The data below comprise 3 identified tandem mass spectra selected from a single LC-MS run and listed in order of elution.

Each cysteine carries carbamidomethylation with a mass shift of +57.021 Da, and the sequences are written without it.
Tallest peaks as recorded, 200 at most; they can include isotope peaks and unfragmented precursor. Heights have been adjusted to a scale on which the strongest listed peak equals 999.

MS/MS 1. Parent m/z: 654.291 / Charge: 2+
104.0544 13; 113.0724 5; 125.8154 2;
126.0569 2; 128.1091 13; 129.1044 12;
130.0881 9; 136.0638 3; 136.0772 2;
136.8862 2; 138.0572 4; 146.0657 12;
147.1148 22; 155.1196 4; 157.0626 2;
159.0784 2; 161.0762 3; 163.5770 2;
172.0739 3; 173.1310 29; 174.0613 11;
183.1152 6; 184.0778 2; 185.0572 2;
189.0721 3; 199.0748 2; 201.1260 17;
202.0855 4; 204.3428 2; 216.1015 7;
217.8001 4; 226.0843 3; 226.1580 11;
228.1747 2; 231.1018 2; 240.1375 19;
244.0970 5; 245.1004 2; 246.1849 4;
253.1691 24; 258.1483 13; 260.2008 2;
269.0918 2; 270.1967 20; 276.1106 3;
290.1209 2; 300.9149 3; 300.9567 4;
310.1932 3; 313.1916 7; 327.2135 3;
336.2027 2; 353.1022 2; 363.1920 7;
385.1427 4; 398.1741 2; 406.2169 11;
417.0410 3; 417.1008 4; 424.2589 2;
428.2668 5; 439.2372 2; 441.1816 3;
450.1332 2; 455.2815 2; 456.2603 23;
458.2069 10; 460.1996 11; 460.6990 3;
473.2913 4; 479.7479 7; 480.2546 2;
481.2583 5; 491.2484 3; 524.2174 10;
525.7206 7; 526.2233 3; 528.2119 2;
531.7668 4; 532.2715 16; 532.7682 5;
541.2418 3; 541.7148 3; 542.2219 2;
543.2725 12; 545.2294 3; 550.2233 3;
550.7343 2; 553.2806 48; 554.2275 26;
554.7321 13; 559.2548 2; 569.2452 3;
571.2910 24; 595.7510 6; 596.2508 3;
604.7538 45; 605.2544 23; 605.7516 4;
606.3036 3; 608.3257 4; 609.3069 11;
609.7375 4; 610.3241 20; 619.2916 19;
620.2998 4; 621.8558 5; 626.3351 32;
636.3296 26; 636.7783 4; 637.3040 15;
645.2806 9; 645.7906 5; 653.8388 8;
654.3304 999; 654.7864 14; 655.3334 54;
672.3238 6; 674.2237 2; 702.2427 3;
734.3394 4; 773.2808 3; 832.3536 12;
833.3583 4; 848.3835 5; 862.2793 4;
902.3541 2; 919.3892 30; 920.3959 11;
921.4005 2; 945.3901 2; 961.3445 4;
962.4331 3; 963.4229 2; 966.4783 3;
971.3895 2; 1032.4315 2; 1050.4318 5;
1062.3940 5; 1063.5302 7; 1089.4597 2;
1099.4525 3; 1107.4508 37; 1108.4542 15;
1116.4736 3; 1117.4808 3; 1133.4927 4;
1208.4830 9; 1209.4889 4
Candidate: VTGMSCEHCVK
Certainty: 0.99
Mods: only the fixed ones
Chemical formula: C51H86N16O18S3
Protein's organism: Carnobacterium maltaromaticum
Stretches of unproven order: none
Peak identities: 104.0544 immonium M, 129.1044 y1-H2O, 130.0881 y1-NH3, 147.1148 y1, 173.1310 a2, 183.1152 b2-H2O, 201.1260 b2, 228.1747 y2-H2O, 240.1375 b3-H2O, 246.1849 y2, 258.1483 b3, 290.1209 int TGM, 406.2169 y3, 460.1996 y7^2+, 460.6990 y7^2+ iso1, 525.7206 y8^2+, 526.2233 y8^2+ iso1, 543.2725 y4, 545.2294 y9-H2O^2+, 554.2275 y9^2+, 554.7321 y9^2+ iso1, 595.7510 y10-H2O^2+, 596.2508 y10-H2O^2+ iso1, 604.7538 y10^2+, 605.2544 y10^2+ iso1, 605.7516 y10^2+ iso2, 645.2806 prec-H2O^2+, 672.3238 y5, 832.3536 y6, 833.3583 y6 iso1, 902.3541 b8, 919.3892 y7, 920.3959 y7 iso1, 921.4005 y7 iso2, 1050.4318 y8, 1062.3940 b9, 1107.4508 y9, 1108.4542 y9 iso1

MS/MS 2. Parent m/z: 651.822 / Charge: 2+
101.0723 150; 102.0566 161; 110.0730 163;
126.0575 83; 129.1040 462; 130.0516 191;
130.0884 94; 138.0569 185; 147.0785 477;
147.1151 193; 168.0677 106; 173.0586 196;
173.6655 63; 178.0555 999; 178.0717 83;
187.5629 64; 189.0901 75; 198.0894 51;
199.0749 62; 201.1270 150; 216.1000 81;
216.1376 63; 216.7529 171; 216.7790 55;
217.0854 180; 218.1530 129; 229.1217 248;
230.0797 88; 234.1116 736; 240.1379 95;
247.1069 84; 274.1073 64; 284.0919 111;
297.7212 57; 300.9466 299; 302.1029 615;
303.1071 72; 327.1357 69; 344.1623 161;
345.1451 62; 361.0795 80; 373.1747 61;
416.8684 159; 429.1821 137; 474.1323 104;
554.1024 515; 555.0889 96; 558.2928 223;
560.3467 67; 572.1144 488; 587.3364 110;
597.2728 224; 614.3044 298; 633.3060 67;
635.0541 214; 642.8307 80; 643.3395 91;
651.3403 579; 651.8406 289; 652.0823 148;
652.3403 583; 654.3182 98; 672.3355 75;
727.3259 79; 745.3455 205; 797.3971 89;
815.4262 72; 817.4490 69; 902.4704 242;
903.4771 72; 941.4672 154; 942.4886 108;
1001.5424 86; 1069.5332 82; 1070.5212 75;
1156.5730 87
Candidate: DGEVSKEPVQSQ
Certainty: 0.99
Mods: none
Chemical formula: C53H87N15O23
Protein's organism: Carnobacterium maltaromaticum
Stretches of unproven order: D1-G2, K6-E7, P8-V9
Peak identities: 101.0723 immonium Q, 102.0566 immonium E, 130.0516 y1-NH3, 147.0785 y1, 173.0586 b2, 216.1000 y2-H2O, 217.0854 y2-NH3, 234.1116 y2, 274.1073 a3, 284.0919 b3-H2O, 302.1029 b3, 303.1071 b3 iso1, 344.1623 y3-H2O, 345.1451 y3-NH3, 373.1747 b7^2+, 558.2928 y5, 727.3259 b7-H2O, 745.3455 b7, 815.4262 y7, 902.4704 y8, 903.4771 y8 iso1, 941.4672 b9, 1001.5424 y9, 1069.5332 b10, 1156.5730 b11

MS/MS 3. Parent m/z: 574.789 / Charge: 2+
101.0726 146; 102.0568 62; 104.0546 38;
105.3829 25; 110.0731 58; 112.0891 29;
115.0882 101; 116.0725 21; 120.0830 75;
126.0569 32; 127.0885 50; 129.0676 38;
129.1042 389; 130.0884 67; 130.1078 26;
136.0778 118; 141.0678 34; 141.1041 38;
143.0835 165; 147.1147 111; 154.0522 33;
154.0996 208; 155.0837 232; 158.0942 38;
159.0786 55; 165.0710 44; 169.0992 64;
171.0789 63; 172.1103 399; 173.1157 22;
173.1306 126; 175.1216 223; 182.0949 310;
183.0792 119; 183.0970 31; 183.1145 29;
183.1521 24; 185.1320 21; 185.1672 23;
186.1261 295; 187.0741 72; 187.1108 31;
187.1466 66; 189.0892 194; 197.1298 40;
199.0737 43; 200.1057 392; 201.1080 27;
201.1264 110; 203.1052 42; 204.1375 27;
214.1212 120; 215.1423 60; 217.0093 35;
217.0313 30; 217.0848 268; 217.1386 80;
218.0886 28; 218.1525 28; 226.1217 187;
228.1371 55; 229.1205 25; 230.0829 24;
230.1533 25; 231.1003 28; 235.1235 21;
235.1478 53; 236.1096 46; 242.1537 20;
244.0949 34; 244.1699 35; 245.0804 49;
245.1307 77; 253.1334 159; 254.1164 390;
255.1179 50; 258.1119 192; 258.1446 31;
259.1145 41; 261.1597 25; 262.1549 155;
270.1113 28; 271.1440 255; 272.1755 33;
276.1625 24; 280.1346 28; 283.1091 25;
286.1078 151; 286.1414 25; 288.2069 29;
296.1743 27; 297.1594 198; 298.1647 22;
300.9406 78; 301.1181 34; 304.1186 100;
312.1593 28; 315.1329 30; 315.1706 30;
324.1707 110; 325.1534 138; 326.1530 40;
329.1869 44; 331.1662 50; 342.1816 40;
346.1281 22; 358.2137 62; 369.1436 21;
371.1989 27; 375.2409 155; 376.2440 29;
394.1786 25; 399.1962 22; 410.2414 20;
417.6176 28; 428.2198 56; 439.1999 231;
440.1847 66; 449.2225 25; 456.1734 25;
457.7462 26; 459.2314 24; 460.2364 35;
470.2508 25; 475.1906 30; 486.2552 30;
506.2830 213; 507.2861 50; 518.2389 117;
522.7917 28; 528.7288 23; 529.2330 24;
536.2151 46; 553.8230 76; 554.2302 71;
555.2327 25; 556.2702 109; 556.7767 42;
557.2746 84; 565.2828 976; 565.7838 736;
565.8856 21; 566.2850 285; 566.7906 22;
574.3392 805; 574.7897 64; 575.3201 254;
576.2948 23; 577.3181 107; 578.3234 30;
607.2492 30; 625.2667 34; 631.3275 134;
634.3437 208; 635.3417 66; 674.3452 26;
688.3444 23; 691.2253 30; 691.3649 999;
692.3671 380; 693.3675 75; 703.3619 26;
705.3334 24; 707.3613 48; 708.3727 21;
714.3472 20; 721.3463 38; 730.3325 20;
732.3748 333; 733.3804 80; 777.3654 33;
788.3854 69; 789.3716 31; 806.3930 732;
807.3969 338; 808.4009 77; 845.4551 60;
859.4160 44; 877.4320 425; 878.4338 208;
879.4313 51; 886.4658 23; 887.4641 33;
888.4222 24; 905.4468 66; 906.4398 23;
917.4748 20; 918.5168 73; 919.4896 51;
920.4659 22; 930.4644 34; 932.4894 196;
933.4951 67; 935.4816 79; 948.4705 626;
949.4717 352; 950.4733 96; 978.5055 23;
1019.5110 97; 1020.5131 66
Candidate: QAAADGGAMLSR selected as M+1
Certainty: 0.99
Mods: none
Chemical formula: C45H78N16O17S
Protein's organism: Carnobacterium maltaromaticum
Stretches of unproven order: none
Peak identities: 101.0726 a1, 104.0546 immonium M, 112.0891 immonium R-NH3, 115.0882 int AA-CO, 129.0676 int GA, 143.0835 int AA, 158.0942 y1-NH3, 159.0786 int AD-CO, 172.1103 a2, 173.1157 a2 iso1, 173.1306 int LS-CO, 175.1216 y1, 182.0949 b2-H2O, 183.0792 b2-NH3, 183.0970 b2-H2O iso1, 183.1145 int LS-H2O, 187.0741 int AD, 200.1057 b2, 201.1080 b2 iso1, 201.1264 int LS, 214.1212 int AAA, 244.0949 int ADG, 245.1307 y2-NH3, 253.1334 b3-H2O, 254.1164 b3-NH3, 255.1179 b3-NH3 iso1, 258.1119 int AAD, 259.1145 int AAD iso1, 262.1549 y2, 271.1440 b3, 301.1181 int ADGG, 315.1329 int AADG, 324.1707 b4-H2O, 325.1534 b4-NH3, 342.1816 b4, 358.2137 y3-NH3, 375.2409 y3, 376.2440 y3 iso1, 439.1999 b5-H2O, 440.1847 b5-NH3, 506.2830 y4, 507.2861 y4 iso1, 554.2302 b7-NH3, 555.2327 b7-NH3 iso1, 565.2828 prec-H2O^2+, 565.7838 prec-H2O^2+ iso1, 566.2850 prec-H2O^2+ iso2, 566.7906 prec-H2O^2+ iso3, 577.3181 y5, 578.3234 y5 iso1, 625.2667 b8-NH3, 634.3437 y6, 635.3417 y6 iso1, 674.3452 y7-NH3, 691.3649 y7, 692.3671 y7 iso1, 693.3675 y7 iso2, 788.3854 y8-H2O, 789.3716 y8-NH3, 806.3930 y8, 807.3969 y8 iso1, 808.4009 y8 iso2, 859.4160 y9-H2O, 877.4320 y9, 878.4338 y9 iso1, 879.4313 y9 iso2, 930.4644 y10-H2O, 948.4705 y10, 949.4717 y10 iso1, 950.4733 y10 iso2, 1019.5110 y11, 1020.5131 y11 iso1

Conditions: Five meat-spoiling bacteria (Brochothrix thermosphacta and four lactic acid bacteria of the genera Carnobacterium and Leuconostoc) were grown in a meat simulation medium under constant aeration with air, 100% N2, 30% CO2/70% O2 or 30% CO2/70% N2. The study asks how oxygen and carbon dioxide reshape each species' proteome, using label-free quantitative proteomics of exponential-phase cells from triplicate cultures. Experimental condition: material: bacterial cells; medium: meat simulation medium; time: exponential growth phase. Protease: trypsin. The spectra come from Q Exactive HF-X, and fragmentation was by HCD.